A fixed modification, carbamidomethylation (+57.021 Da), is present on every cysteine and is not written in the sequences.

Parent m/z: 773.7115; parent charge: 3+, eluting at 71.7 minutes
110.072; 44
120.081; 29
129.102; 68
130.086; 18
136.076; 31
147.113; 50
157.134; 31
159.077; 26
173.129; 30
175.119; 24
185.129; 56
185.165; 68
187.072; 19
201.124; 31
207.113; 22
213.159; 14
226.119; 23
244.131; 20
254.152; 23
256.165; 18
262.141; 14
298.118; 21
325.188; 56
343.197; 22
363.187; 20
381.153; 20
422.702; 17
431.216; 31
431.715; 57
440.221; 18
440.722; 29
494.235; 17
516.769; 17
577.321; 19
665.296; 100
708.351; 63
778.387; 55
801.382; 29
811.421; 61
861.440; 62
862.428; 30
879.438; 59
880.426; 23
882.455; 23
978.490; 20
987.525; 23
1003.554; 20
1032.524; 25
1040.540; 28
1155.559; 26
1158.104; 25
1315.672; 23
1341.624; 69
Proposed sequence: HAGDLGNITVGEDGTASFTITDK
Chance of being right: 0.99
Other possibilities: none found
Modifications: none
Theoretical neutral mass: 2318.1026 Da
Share of listed intensity explained: 52%
Backbone bonds with an ion: 14 of 22
Precursor neutral mass: 2318.113 Da
Order not fixed by the main ion series: H1-D4, G6-N7, G11-E12, G14-T15, S17-F18, T19-I20
Identified fragments:
ion	m/z
b7	665.296
y13	1341.624
y1-H2O	129.102
y7	811.421
b9	879.438
b8	778.387
y1	147.113
imm. H	110.072
TV internal	201.124
b9-H2O^2+	431.216
TV-CO internal	173.129
imm. F	120.081
y10	1040.540
GT internal	159.077
y11	1155.559
y8	882.455
b10	978.490
y2-H2O	244.131
y3	363.187
b4	381.153
GE internal	187.072
y5	577.321
y1-NH3	130.086
b9^2+	440.221
b5	494.235
y2	262.141

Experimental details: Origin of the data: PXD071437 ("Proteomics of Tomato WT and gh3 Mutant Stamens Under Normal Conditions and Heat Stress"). Taxonomy: Solanum lycopersicum. Sample details: strain: Micro-Tom; material: stamens from 10 mm floral buds. The protease used was trypsin. The instrument was Q Exactive.